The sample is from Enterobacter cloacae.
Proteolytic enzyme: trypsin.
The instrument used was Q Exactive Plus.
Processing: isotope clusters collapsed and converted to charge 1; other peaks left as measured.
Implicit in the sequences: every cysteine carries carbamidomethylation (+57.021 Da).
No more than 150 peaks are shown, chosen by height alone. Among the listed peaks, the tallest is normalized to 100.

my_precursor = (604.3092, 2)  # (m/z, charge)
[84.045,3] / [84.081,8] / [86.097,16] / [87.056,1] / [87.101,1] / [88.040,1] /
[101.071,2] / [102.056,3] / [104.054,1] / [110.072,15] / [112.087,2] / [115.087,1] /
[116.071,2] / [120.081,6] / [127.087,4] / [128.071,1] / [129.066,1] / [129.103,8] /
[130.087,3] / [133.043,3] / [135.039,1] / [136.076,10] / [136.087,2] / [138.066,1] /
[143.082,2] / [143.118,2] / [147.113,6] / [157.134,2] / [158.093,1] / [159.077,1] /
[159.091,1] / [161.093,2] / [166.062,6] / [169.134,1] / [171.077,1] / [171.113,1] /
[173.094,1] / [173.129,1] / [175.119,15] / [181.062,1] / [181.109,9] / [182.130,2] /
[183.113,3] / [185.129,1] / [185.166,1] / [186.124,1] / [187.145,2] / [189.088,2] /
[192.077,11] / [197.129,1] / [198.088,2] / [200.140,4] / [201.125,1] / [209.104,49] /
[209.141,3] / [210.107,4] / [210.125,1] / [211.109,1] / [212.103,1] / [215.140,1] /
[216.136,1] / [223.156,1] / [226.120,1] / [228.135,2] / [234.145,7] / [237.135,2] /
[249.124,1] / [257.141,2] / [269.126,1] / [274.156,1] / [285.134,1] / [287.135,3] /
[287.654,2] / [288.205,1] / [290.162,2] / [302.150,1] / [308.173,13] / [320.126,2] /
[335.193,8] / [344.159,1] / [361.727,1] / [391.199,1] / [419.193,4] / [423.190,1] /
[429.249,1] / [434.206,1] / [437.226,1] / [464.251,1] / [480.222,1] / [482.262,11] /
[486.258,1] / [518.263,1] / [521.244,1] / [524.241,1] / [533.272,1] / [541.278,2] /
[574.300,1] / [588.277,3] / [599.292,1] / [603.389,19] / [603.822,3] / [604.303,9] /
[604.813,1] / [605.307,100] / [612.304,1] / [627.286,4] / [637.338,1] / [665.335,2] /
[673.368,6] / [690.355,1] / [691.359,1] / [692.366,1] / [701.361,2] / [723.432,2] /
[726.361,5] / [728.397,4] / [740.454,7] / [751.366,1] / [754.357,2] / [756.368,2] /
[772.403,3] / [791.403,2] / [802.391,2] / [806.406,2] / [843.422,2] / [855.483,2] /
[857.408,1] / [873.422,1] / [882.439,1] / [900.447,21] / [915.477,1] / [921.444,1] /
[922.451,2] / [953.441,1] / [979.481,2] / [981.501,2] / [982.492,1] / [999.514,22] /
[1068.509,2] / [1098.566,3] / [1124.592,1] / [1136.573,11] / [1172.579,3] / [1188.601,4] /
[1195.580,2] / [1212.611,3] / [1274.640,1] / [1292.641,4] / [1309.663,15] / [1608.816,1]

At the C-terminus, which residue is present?
K (lysine).

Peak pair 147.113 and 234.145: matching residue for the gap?
The gap equals 87.032 and corresponds to serine (S), which has a residue mass of 87.032.

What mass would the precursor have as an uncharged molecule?
The expression (m/z − 1.00728) × 2 evaluates to 1206.604 Da.

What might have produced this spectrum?
  AHVGDFVFTSK - 99%

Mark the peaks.
m/z 147.113: y1
m/z 234.145: y2
m/z 335.193: y3
m/z 482.262: y4
m/z 728.397: y6
m/z 843.422: y7
m/z 900.447: y8
m/z 999.514: y9
m/z 1136.573: y10
m/z 209.104: b2
m/z 308.173: b3
m/z 480.222: b5
m/z 627.286: b6
m/z 726.361: b7
m/z 873.422: b8
m/z 129.103: y1-H2O
m/z 130.087: y1-NH3
m/z 216.136: y2-H2O
m/z 464.251: y4-H2O
m/z 882.439: y8-H2O
m/z 981.501: y9-H2O
m/z 982.492: y9-NH3
m/z 290.162: b3-H2O
m/z 181.109: a2
m/z 599.292: a6
m/z 161.093: int. TS-CO
m/z 171.077: int. TS-H2O
m/z 189.088: int. TS
m/z 209.141: int. HV-CO
m/z 237.135: int. HV
m/z 249.124: int. FT
m/z 320.126: int. GDF
m/z 419.193: int. VGDF
m/z 84.081: immonium K-NH3
m/z 88.040: immonium D
m/z 110.072: immonium H
m/z 120.081: immonium F
m/z 210.107: b2 isotope
m/z 211.109: b2 2nd isotope

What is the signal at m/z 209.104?
That's b2 at m/z 209.104, in other words the first 2 residues (AH), charge 1+.

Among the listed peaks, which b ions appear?
b2, b3, b5, b6, b7 and b8.